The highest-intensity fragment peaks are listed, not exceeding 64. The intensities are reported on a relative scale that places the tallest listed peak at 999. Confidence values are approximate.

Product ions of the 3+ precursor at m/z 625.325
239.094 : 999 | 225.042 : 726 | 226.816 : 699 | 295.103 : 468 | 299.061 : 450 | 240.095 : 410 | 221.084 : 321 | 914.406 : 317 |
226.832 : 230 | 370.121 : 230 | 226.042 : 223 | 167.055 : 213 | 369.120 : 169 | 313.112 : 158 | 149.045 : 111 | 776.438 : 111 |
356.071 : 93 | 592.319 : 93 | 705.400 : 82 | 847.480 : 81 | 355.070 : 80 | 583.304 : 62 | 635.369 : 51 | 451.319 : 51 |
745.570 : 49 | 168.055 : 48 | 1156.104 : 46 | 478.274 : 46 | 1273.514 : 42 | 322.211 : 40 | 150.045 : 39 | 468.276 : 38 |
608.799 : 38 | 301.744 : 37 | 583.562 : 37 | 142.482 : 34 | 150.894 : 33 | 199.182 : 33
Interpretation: (+304.21)-YDTDDLAALNVFGR, probability 90%
Modifications: a TMTpro tag on the N-terminus; Elemental formula: C77[13C]7H129N19[15N]2O27; Monoisotopic mass: 1872.9542 Da; Intensity explained: 12%; Bonds covered: 8 of 13; Protein: Uncharacterized protein (Bd3416, Q6MHW8); Location: 229-242; Observed mass: 1872.953 Da
Peak annotations: 468.28 = b1, 478.27 = y4, 583.30 = b2, 592.32 = y5, 705.40 = y6, 776.44 = y7, 847.48 = y8, 914.41 = b5

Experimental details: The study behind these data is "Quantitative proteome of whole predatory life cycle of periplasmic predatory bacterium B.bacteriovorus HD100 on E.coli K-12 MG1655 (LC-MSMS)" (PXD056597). organism=Bdellovibrio bacteriovorus HD100. Sample conditions: strain: HD100 and K-12 MG1655; material: cell pellet; genotype: wild type; medium: Ca/HEPES buffer. Digestion protease: trypsin. The instrument was Orbitrap Fusion Lumos.